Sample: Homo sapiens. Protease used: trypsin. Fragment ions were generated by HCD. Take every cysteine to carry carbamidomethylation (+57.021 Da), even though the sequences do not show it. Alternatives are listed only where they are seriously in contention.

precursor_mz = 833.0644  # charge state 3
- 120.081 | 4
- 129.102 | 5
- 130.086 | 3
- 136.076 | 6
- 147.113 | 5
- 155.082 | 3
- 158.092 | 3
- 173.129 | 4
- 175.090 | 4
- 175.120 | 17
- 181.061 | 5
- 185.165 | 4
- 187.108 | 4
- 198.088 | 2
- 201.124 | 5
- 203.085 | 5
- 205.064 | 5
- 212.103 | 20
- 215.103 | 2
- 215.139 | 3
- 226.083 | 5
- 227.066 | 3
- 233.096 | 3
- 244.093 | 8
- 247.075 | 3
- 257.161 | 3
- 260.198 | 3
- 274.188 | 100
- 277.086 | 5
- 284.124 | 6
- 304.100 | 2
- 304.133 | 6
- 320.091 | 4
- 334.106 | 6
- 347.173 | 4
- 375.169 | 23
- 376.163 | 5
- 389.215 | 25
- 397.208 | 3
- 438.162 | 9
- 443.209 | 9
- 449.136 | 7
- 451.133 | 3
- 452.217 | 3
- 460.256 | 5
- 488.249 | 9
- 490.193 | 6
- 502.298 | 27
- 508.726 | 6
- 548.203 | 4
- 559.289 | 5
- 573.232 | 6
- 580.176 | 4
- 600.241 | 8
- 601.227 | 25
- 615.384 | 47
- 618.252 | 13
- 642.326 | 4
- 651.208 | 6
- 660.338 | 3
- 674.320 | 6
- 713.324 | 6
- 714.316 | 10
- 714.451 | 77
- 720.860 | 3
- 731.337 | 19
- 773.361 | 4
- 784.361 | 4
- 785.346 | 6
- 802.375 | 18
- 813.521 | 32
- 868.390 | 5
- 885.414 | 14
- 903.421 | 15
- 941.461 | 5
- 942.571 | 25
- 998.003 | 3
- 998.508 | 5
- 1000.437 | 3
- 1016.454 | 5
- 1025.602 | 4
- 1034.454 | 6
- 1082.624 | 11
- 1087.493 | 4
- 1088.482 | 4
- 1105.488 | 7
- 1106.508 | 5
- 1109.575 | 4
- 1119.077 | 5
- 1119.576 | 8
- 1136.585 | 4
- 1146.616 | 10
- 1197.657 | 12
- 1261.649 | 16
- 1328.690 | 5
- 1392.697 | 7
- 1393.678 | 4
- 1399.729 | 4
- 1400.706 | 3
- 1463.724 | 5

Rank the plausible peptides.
{"QDPNYLATMAMDGM[Oxidation]EVVILDVR": "99%"}

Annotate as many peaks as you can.
- 136.08: imm. Y
- 158.09: y1-NH3
- 175.09: internal-MA-CO
- 175.12: y1
- 187.11: internal-DV-CO
- 203.09: internal-MA
- 205.06: internal-GM[Oxidation]
- 212.10: internal-PN
- 215.10: internal-DV
- 226.08: b2-H2O
- 227.07: b2-NH3
- 233.10: internal-TM
- 244.09: b2
- 247.08: internal-MD
- 257.16: y2-NH3
- 274.19: y2
- 277.09: internal-M[Oxidation]E
- 304.13: internal-ATM
- 320.09: internal-DGM[Oxidation]
- 334.11: internal-GM[Oxidation]E
- 375.17: internal-PNY
- 389.22: y3
- 438.16: b4-NH3
- 449.14: internal-DGM[Oxidation]E
- 451.13: internal-MDGM[Oxidation]
- 488.25: internal-PNYL
- 490.19: internal-DPNY
- 502.30: y4
- 559.29: internal-PNYLA
- 600.24: b5-H2O
- 601.23: b5-NH3
- 615.38: y5
- 618.25: b5
- 660.34: internal-PNYLAT
- 713.32: b6-H2O
- 714.32: b6-NH3
- 714.45: y6
- 731.34: b6
- 784.36: b7-H2O
- 785.35: b7-NH3
- 802.38: b7
- 813.52: y7
- 885.41: b8-H2O
- 903.42: b8
- 942.57: y8
- 1016.45: b9-H2O
- 1025.60: y9-CH4SO
- 1034.45: b9
- 1082.62: y10-CH4SO
- 1087.49: b10-H2O
- 1088.48: b10-NH3
- 1146.62: y10
- 1261.65: y11
- 1328.69: y12-CH4SO
- 1392.70: y12
- 1399.73: y13-CH4SO
- 1463.72: y13

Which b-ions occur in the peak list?
b2, b5, b6, b7, b8 and b9.

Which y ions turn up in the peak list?
y1, y2, y3, y4, y5, y6, y7, y8, y10, y11, y12 and y13.